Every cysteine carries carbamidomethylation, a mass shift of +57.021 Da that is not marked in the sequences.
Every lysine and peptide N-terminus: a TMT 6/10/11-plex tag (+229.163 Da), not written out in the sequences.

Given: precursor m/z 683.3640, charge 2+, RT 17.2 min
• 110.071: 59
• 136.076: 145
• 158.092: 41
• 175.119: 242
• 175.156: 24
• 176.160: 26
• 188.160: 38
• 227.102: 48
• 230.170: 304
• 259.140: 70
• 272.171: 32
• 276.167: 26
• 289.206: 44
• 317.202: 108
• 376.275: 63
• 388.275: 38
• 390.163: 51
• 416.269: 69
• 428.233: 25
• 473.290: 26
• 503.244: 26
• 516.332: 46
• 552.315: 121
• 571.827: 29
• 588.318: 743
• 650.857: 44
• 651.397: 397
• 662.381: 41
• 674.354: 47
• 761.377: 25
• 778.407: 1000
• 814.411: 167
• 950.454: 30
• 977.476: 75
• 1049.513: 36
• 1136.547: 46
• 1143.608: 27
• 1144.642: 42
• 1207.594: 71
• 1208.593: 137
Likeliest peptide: SVGDPEYLTR [0.99]
Modifications: only the fixed ones
Error: -0.3 ppm
Explained intensity: 75%
Bond coverage: 8 of 9
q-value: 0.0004
Source protein: Centrosomal protein of 41 kDa (CEP41, E1C065)
Neutral mass: 1364.713 Da
Residues whose order the peaks leave open: P5-E6
Explained peaks:
| m/z | ion |
|---|---|
| 175.12 | y1 |
| 276.17 | y2 |
| 552.32 | y4 |
| 778.41 | y6 |
| 950.45 | y8 |
| 1049.51 | y9 |
| 317.20 | b1 |
| 416.27 | b2 |
| 473.29 | b3 |
| 588.32 | b4 |
| 814.41 | b6 |
| 977.48 | b7 |
| 158.09 | y1-NH3 |
| 259.14 | y2-NH3 |
| 761.38 | y6-NH3 |
| 289.21 | a1 |
| 388.28 | a2 |
| 674.35 | precursor-H2O++ |
| 227.10 | PE internal |
| 390.16 | PEY internal |
| 136.08 | imm Y |
| 230.17 | intact tag |

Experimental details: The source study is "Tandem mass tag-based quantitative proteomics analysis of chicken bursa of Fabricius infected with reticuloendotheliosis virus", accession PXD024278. The biological source of the sample is Gallus gallus. Experimental condition: strain: specific-pathogen-free chicken; material: bursa of Fabricius; fraction: 5. Proteolysis was carried out with trypsin. Instrument: Q Exactive Plus, HCD.